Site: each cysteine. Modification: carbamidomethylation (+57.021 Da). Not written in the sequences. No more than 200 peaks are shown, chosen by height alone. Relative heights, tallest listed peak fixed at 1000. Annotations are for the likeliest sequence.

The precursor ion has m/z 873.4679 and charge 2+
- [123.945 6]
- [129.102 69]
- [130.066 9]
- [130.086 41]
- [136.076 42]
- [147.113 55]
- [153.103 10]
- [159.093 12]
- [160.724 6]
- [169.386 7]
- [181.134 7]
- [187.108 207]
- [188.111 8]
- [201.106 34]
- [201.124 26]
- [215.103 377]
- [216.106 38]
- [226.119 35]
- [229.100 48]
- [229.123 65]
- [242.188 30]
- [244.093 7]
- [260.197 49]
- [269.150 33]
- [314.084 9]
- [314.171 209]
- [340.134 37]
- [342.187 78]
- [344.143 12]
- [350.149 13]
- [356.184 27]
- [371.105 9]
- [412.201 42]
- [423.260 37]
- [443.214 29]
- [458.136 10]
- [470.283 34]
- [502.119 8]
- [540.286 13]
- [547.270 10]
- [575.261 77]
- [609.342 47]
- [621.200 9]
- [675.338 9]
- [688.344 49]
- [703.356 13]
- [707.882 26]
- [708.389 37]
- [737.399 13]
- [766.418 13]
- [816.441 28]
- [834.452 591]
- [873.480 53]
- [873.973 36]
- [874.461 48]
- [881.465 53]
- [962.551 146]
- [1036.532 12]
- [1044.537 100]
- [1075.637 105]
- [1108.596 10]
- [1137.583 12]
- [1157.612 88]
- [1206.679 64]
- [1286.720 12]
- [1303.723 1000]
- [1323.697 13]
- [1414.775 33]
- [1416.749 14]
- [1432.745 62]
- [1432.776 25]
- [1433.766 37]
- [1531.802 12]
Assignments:
129.10: y1-H2O
130.09: y1-NH3
136.08: imm(Y)
147.11: y1
159.09: imm(W)
187.11: a2
188.11: a2 iso1
201.11: internal PM-CO
215.10: b2
216.11: b2 iso1
226.12: internal PQ
229.10: internal PM
242.19: y2-H2O
260.20: y2
314.17: b3
342.19: internal PML
350.15: internal WY
412.20: internal PQW
423.26: y3
443.21: b4
470.28: internal PMLK
575.26: internal PQWY
609.34: y4
688.34: internal PQWYI
707.88: y11-H2O++
708.39: y11-H2O++ iso1
737.40: y5
766.42: y12++
834.45: y6
962.55: y7
1075.64: y8
1206.68: y9
1303.72: y10
1414.78: y11-H2O
1432.78: y11
Potential peptides:
1) DVVEPMLKPQWYIK	99%
Modified residues: none | Chemical formula: C83H128N18O21S | Monoisotopic mass: 1744.9222 Da | Matched intensity: 80% | Bonds covered: 12 of 13 | Precursor neutral mass: 1744.921 Da

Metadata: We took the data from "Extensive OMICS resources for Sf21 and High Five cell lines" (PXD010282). Species listed for the study: Spodoptera frugiperda and Trichoplusia ni. Recorded for this sample: strain: High Five; material: cells; extract: tryptic peptides, high pH reversed-phase prefractionated; method: MaxQuant Andromeda peak list, HCD FTMS. Digestion: trypsin. Fragment m/z values are singly charged equivalents where a charge could be assigned, and as recorded otherwise.